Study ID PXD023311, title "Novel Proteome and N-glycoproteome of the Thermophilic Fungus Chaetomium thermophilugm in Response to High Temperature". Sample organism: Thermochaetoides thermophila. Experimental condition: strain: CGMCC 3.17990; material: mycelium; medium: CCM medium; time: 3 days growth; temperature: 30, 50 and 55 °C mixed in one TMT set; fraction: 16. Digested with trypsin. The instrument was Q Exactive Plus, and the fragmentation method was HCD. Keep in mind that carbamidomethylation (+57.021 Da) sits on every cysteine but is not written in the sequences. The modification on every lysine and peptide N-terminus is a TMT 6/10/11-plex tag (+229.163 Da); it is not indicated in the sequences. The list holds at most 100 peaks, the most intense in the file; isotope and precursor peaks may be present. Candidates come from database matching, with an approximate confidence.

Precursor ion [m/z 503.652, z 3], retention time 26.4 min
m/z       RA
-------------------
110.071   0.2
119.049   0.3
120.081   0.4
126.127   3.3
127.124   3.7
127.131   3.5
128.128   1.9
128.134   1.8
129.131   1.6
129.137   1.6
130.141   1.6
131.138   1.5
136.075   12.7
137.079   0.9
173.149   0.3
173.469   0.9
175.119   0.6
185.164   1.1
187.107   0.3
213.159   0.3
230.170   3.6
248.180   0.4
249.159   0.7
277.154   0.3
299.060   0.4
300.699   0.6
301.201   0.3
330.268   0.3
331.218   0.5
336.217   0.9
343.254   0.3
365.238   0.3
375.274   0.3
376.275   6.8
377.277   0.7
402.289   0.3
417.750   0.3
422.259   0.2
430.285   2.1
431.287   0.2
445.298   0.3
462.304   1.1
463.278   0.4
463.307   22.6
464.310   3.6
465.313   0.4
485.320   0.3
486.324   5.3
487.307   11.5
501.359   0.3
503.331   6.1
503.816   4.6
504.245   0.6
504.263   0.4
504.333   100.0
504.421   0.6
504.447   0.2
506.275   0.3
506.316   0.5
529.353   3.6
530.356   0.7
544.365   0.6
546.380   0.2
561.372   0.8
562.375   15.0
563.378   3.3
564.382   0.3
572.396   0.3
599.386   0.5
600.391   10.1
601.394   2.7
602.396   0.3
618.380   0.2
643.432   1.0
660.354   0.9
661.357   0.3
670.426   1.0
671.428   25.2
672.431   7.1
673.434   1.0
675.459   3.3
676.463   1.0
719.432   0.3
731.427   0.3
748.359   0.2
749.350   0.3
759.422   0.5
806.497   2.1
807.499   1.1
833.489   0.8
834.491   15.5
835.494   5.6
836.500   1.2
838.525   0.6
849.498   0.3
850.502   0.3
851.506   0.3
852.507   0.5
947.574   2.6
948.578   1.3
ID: TVVAAYLVSK (almost certain, 99%)
Calculated monoisotopic mass: 1507.9380 Da
Intensity explained: 56%
Species: Chaetomium thermophilum
Ion assignments: tag reporter (126.127), tag reporter (127.124), tag reporter (127.131), tag reporter (128.128), tag reporter (128.134), tag reporter (129.131), tag reporter (129.137), tag reporter (130.141), tag reporter (131.138), Y immonium (136.075), Y immonium M+1 (137.079), int LV-CO (185.164), int VS (187.107), int LV (213.159), whole tag (230.170), int YL-CO (249.159), int YL (277.154), b1 (331.218), y1 (376.275), y1 M+1 (377.277), a2 (402.289), b2 (430.285), b2 M+1 (431.287), y2-H2O (445.298), y2 (463.307), y2 M+1 (464.310), y2 M+2 (465.313), a3 (501.359), b3 (529.353), b3 M+1 (530.356), y3-H2O (544.365), y3 (562.375), y3 M+1 (563.378), y3 M+2 (564.382), a4 (572.396), b4 (600.391), b4 M+1 (601.394), b4 M+2 (602.396), a5 (643.432), b5 (671.428), b5 M+1 (672.431), b5 M+2 (673.434), y4 (675.459), y4 M+1 (676.463), a6 (806.497), a6 M+1 (807.499), b6 (834.491), b6 M+1 (835.494), b6 M+2 (836.500), y5 (838.525), b7 (947.574), b7 M+1 (948.578)